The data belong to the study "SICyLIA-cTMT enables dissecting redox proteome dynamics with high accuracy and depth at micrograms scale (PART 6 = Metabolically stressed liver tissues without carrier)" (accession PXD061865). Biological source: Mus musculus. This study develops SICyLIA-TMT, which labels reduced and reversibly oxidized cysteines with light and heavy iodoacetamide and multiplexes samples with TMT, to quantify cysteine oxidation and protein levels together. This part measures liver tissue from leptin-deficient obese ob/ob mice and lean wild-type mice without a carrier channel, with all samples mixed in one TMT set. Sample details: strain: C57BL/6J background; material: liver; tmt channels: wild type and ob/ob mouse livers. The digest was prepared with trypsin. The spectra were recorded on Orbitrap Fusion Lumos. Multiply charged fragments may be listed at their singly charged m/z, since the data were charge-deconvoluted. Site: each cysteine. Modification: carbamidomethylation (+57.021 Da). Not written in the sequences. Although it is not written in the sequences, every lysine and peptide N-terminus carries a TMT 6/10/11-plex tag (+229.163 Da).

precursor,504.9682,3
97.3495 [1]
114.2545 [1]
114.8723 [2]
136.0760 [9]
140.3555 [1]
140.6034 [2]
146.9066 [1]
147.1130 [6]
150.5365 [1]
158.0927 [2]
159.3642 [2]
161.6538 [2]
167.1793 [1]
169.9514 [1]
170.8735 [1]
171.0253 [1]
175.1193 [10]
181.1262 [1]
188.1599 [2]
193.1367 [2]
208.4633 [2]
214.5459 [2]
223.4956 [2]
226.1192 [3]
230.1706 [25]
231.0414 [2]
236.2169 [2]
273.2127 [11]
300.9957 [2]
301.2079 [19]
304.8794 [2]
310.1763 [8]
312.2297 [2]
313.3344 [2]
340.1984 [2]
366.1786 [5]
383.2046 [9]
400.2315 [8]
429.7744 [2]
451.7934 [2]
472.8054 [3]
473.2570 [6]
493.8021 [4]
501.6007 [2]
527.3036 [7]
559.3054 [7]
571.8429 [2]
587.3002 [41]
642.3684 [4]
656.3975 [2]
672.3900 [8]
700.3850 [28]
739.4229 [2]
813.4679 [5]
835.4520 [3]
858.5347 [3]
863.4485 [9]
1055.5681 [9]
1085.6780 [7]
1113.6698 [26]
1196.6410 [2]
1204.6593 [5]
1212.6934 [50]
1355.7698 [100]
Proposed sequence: APEQTKPQR (confident, 99%)
PTMs: only the fixed ones; Molecular formula: C60[13C]8H115N17[15N]2O19; Mass error: +0.1 ppm; Share of listed intensity explained: 38%; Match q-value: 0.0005; Source protein: Polyadenylate-binding protein-interacting protein 1 (Paip1, Q8VE62); Residues: 8-16; Taxon: Mus musculus
Identified fragments:
  1212.6934 y8
  1113.6698 b6
  230.1706 tag ion
  301.2079 b1
  273.2127 a1
  175.1193 y1
  383.2046 y3-NH3
  400.2315 y3
  1085.6780 a6
  527.3036 b3
  813.4679 internal PEQTK
  493.8021 y6(2+)
  858.5347 y5
  429.7744 y5(2+)
  158.0927 y1-NH3